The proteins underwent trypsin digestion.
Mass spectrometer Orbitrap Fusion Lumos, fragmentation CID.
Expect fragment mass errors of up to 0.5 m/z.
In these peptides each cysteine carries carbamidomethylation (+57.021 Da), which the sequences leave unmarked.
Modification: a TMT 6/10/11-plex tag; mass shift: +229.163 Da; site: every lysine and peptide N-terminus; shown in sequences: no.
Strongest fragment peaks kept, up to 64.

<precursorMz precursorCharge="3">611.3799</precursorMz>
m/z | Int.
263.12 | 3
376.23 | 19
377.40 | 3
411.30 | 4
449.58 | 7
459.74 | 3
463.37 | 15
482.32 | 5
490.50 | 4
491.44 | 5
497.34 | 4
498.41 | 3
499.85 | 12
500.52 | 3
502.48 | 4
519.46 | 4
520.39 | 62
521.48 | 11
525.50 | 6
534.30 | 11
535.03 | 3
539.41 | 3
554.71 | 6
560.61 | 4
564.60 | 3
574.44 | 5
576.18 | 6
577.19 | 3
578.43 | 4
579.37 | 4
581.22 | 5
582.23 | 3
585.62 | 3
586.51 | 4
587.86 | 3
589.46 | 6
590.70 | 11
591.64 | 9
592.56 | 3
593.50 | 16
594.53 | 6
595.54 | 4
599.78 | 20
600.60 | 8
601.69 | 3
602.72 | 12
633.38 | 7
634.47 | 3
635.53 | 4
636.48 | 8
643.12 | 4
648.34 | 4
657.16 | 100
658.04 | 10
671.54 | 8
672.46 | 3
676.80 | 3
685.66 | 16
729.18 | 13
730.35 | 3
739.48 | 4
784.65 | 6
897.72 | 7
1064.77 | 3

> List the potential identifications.
NTLIILTSNIGSK
How sure: 99%

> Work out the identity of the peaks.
{"y1": 376.23, "y1 13C": 377.40, "y2": 463.37, "b7++": 499.85, "y3": 520.39, "y3 13C": 521.48, "b8-H2O++": 534.30, "y4": 633.38, "y4 13C": 634.47, "b10++": 657.16, "b4": 671.54, "b4 13C": 672.46, "b11++ or y11-H2O++": 685.66, "b12++": 729.18, "b5": 784.65, "b6": 897.72}

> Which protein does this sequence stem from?
ATPase (Synpcc7942_0260, Q31RM7), residues 653 to 665 (shared; other genes: 1).

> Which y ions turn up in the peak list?
y1, y2, y3 and y4.